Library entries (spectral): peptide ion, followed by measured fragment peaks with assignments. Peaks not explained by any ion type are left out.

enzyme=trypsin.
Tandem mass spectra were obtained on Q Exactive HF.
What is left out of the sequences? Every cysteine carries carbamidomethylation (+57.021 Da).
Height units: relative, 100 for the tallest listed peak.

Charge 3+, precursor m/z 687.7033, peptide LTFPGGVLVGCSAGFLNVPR
175.1191: 41 "y1"
187.1448: 9 "a2"
272.1721: 39 "y2"
311.1709: 39 "NVP internal"
344.1972: 8 "b3-H2O"
424.2536: 13 "LNVP internal"
485.2856: 34 "y4"
516.2893: 58 "b5"
598.3732: 48 "y5"
654.3535: 9 "b7-H2O"
695.3747: 33 "y13²⁺"
745.4385: 24 "y6"
785.4514: 12 "b8"
802.4547: 100 "y7"
873.4880: 37 "y8"
960.5240: 38 "y9"
Certainty: 0.99

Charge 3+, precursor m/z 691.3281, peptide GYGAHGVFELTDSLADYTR
159.0762: 5 "AD-CO internal"
173.1289: 13 "SL-CO internal"
175.1193: 22 "y1"
187.0705: 4 "AD internal"
193.0974: 11 "a2"
195.0871: 16 "HG internal"
197.1281: 3 "LT-H2O internal"
201.1238: 6 "SL internal"
215.1388: 10 "LT internal"
217.0825: 6 "TD internal"
259.1410: 5 "y2-NH3"
276.1657: 4 "y2"
439.2289: 37 "y3"
458.2171: 4 "a5"
486.2093: 4 "b5"
554.2567: 35 "y4"
614.3000: 6 "a7"
625.2944: 100 "y5"
642.3010: 18 "b7"
738.3791: 25 "y6"
789.3666: 17 "b8"
825.4092: 42 "y7"
900.3974: 3 "b9-H2O"
918.4117: 56 "b9"
922.4230: 4 "y8-H2O"
940.4324: 44 "y8"
1023.4791: 4 "y9-H2O"
1031.4922: 31 "b10"
1041.4879: 29 "y9"
1316.5883: 10 "b13-H2O"
1334.6042: 5 "b13"
Certainty: 0.99

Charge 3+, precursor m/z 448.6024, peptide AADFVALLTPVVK
115.0868: 49 "a2"
120.0810: 37 "Imm-F"
129.1025: 19 "y1-H2O"
130.0868: 6 "y1-NH3"
143.0815: 27 "b2"
147.1131: 25 "y1"
221.6556: 7 "y4²⁺"
246.1806: 62 "y2"
258.1093: 32 "b3"
296.1969: 20 "PVV internal"
298.1762: 16 "TPV internal"
318.1798: 8 "FVA internal"
334.1395: 8 "ADF internal"
362.1695: 23 "DFV internal"
377.1798: 18 "a4"
397.2447: 8 "TPVV internal"
405.1751: 20 "b4"
433.2048: 18 "ADFV internal"
442.3027: 100 "y4"
504.2454: 27 "b5"
525.3392: 9 "y5-H2O"
543.3506: 56 "y5"
575.2817: 21 "b6"
638.4191: 17 "y6-H2O"
656.4349: 43 "y6"
688.3666: 6 "b7"
769.5205: 17 "y7"
822.5420: 8 "y8-H2O"
840.5520: 10 "y8"
Certainty: 0.99

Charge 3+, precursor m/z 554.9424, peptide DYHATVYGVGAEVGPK
129.0661: 6 "GA internal"
129.1026: 35 "y1-H2O"
136.0761: 56 "Imm-Y"
147.1128: 5 "y1"
157.0975: 2 "GV internal"
201.0884: 2 "AE internal"
209.1040: 2 "HA internal"
221.0917: 2 "YG internal"
226.1546: 2 "y2-H2O"
229.1182: 2 "EV internal"
244.1660: 15 "y2"
258.1085: 6 "GAE internal"
283.1771: 2 "y3-H2O"
301.1871: 28 "y3"
400.2560: 18 "y4"
416.1574: 14 "b3"
487.1929: 12 "b4"
511.2884: 2 "y5-H2O"
529.2981: 13 "y5"
570.2311: 18 "b5-H2O"
588.2401: 19 "b5"
600.3365: 10 "y6"
657.3577: 100 "y7"
669.2992: 23 "b6-H2O"
687.3118: 10 "b6"
756.4341: 8 "y8"
813.4498: 27 "y9"
850.3712: 5 "b7"
889.3790: 2 "b8-H2O"
907.3959: 25 "b8"
976.5074: 2 "y10"
Certainty: 0.99